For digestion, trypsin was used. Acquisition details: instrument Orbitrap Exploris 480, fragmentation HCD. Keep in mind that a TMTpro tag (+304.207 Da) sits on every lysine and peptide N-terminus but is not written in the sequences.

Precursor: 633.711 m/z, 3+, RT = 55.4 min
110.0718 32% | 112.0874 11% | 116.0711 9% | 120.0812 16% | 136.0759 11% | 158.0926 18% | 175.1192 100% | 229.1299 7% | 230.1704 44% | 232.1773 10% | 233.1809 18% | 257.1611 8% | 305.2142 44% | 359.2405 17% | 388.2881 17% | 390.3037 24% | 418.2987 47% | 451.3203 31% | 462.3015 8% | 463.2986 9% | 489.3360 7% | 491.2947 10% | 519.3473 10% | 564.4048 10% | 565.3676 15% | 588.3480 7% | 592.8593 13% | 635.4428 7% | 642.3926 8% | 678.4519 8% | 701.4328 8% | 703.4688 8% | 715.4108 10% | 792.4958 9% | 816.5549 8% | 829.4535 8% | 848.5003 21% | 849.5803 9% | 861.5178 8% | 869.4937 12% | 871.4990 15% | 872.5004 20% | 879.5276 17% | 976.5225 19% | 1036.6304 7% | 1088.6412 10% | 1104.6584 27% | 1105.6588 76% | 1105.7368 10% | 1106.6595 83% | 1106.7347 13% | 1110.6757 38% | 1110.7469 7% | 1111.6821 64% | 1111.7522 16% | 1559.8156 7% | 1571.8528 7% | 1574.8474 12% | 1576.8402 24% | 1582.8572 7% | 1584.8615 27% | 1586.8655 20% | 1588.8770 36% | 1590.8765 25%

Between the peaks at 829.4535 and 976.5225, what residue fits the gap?
Observed 147.0690, residue mass 147.0684, matched to phenylalanine (F).

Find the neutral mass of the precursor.
1898.111 Da, calculated as (m/z − 1.00728) × 3.

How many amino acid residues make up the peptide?
Residue count: 10.

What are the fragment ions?
  175.1192 y1 +R
  359.2405 y3 +LA
  715.4108 y6 +VQE
  829.4535 y7 +N
  976.5225 y8 +F
  491.2947 b1 +W
  462.3015 b2++ +K
  592.8593 b4++ +FN
  642.3926 b5++ +V
  158.0926 y1-NH3
  229.1299 y2-NH3
  463.2986 a1
  112.0874 immonium R-NH3
  120.0812 immonium F
  305.2142 tag ion

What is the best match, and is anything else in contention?
1. WKFNVQELAR [99%]

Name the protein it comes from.
NEDD4-binding protein 2-like 1 (N4bp2l1, Q3V2Q8), residues 147 to 156.